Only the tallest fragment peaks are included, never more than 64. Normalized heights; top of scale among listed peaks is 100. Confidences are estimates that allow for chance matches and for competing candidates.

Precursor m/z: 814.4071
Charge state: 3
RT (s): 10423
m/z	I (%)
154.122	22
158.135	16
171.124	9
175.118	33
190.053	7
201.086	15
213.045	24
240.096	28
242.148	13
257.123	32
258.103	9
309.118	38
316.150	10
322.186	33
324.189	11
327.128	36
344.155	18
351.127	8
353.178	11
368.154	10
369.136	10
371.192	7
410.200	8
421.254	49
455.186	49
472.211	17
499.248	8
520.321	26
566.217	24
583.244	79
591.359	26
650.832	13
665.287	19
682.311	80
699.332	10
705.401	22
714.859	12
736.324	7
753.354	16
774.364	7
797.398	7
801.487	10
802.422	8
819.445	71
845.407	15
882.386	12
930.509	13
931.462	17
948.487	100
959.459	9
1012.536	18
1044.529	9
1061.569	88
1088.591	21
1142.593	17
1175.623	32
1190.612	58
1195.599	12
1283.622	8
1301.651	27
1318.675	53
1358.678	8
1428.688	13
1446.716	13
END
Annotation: 948.487 (y8), 1061.569 (y9), 682.311 (b6), 583.244 (b5), 819.445 (y7), 1190.612 (y10), 1318.675 (y11), 421.254 (y3), 455.186 (b4), 309.118 (b3-H2O), 327.128 (b3), 175.118 (y1), 322.186 (y2), 257.123 (internal QQ), 1301.651 (y11-NH3), 520.321 (y4), 591.359 (y5), 566.217 (b5-NH3), 705.401 (y6), 665.287 (b6-NH3), 344.155 (internal SQQ), 472.211 (internal SQQQ), 931.462 (y8-NH3), 753.354 (b7), 201.086 (internal AE), 650.832 (y11-H2O²⁺), 242.148 (internal LQ), 1446.716 (y12), 882.386 (b8), 714.859 (y12-H2O²⁺), 353.178 (internal ELQ-H2O), 802.422 (y7-NH3), 499.248 (internal ELQQ), 736.324 (b7-NH3), 371.192 (internal ELQ)
Peptide matches:
1. [Gln->pyro-Glu]-QSQQQVAELQQELENNAVVFR [99%]
Mods: cyclisation to pyroglutamate on the N-terminus; Calculated monoisotopic mass: 2440.1983 Da; Error: +0.5 ppm; Intensity explained: 75%; Bonds covered: 18 of 20; Protein: Uncharacterized protein (CHLRE_03g170500v5, A0A2K3DX12); Protein positions: 132-152; Organism: Chlamydomonas reinhardtii; Measured neutral mass: 2440.199 Da; Order not shown by the fragments: Q1-Q3

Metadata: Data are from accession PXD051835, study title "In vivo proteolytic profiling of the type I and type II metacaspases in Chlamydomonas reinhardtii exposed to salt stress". This one is from Chlamydomonas reinhardtii. Digested with trypsin. Acquired on Q Exactive HF.